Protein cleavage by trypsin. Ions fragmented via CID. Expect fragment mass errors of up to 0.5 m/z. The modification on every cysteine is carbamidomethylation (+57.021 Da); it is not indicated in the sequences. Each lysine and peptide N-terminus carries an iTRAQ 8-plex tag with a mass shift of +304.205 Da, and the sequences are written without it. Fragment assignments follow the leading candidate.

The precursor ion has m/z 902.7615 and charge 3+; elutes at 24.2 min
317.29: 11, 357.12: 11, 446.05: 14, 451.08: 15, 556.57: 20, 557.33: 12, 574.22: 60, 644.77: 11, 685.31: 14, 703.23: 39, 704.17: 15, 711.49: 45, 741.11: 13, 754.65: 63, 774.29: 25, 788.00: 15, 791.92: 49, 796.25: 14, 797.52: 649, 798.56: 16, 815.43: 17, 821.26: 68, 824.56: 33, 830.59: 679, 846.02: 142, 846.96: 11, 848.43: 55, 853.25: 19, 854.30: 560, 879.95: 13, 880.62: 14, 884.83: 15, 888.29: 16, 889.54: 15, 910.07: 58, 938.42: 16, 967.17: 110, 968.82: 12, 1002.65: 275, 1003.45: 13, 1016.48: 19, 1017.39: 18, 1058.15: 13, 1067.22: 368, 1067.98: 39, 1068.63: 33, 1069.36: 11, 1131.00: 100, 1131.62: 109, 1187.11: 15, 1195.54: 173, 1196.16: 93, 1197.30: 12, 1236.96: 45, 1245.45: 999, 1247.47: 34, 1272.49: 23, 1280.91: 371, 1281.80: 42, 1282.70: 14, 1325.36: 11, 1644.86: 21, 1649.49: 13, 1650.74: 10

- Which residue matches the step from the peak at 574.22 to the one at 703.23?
  The distance between the peaks is 129.01, which fits the residue mass of glutamate (E), 129.04.

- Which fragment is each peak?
  574.22 (y(5)) | 703.23 (y(6)) | 774.29 (y(7)) | 846.02 (b(11)²⁺) | 910.07 (b(12)²⁺) | 967.17 (b(13)²⁺) | 1002.65 (b(14)²⁺) | 1067.22 (b(15)²⁺) | 1131.00 (b(16)²⁺) | 1195.54 (b(17)²⁺) | 1245.45 (b(18)²⁺) | 1280.91 (b(19)²⁺) | 704.17 (y(6)+i)

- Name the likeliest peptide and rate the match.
  VEIEYEEEHEVQNAEQEVAQ (confidence 99%)

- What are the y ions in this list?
  y5, y6 and y7.

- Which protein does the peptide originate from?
  Protein MAK16 (MAK16, P10962), residues 287 to 306.